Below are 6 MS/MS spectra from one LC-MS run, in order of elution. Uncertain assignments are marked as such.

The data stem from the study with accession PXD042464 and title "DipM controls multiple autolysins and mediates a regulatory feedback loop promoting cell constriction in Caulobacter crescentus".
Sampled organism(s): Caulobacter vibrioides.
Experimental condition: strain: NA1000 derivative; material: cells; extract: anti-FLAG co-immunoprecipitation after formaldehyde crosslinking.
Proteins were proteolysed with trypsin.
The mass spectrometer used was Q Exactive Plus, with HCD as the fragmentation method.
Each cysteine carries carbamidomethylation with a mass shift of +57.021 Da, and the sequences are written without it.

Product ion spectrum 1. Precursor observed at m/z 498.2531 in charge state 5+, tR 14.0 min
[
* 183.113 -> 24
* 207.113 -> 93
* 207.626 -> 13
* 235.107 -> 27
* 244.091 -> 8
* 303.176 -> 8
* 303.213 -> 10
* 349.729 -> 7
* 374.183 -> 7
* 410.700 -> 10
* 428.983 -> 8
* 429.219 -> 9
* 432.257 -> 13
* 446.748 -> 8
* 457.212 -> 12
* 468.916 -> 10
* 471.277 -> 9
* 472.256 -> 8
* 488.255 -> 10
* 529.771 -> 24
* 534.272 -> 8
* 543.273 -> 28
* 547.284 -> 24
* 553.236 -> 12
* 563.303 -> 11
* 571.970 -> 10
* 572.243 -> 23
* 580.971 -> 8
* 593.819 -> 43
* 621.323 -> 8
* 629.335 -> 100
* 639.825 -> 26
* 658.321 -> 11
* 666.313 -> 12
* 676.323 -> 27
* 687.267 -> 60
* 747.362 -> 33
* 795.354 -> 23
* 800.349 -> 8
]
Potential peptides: unassigned

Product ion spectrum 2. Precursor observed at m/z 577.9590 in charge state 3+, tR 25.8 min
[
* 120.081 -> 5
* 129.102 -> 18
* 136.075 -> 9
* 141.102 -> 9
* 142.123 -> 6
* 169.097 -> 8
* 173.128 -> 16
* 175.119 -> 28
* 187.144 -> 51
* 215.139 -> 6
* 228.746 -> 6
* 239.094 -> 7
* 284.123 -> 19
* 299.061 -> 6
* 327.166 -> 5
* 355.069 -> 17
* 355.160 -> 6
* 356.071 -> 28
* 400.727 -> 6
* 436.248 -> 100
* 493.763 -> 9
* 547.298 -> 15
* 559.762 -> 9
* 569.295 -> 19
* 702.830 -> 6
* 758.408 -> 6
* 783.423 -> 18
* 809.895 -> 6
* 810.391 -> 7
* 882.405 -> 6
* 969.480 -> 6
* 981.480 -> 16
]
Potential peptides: no peptide assigned

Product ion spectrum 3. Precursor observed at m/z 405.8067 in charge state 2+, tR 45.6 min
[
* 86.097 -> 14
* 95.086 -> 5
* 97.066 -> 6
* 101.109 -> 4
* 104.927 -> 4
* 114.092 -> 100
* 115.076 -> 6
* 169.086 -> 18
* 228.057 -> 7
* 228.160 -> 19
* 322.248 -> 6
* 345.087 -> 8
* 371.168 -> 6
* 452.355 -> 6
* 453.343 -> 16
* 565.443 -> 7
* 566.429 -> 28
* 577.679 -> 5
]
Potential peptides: none found

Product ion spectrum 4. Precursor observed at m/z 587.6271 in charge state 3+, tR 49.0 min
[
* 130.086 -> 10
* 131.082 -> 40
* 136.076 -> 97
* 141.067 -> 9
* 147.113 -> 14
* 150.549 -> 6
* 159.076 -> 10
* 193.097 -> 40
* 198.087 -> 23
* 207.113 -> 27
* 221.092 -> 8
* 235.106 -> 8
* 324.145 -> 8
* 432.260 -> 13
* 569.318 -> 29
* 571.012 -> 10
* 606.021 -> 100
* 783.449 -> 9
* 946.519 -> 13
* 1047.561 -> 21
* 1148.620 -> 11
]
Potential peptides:
* LNRAAASVYEM(ox)GSTFK (0.60)
Annotated peaks: 147.113 (y1) | 783.449 (b8) | 946.519 (b9) | 130.086 (y1-NH3) | 136.076 (imm(Y))

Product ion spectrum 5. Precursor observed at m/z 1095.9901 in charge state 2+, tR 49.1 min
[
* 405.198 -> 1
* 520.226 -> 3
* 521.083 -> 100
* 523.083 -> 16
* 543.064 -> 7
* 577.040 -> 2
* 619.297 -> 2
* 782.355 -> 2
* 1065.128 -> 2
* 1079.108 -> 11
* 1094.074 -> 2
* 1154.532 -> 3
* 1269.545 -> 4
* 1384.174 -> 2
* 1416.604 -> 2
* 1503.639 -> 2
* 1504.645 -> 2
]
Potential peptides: no reliable match

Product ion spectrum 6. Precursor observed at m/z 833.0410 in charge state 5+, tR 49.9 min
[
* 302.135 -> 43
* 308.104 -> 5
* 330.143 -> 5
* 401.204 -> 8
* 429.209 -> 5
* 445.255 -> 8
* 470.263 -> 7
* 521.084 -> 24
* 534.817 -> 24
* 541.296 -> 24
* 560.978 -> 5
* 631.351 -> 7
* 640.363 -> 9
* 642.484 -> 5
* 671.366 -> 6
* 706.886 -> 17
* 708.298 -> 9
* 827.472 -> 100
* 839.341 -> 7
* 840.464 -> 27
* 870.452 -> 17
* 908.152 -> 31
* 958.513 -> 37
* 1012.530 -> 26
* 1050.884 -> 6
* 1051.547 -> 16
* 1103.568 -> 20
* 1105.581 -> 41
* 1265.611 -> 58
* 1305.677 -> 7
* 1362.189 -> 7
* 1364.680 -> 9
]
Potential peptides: no confident match
Some peaks fit a peptide that may have been co-isolated: TAEVCFMPVSVGGGVR, 2+, precursor 833.41. Ions: 302.135 (b3) | 401.204 (b4) | 445.255 (y5) | 631.351 (y7) | 708.298 (b6) | 827.472 (y9) | 839.341 (b7) | 958.513 (y10) | 1105.581 (y11) | 1265.611 (y12) | 1364.680 (y13)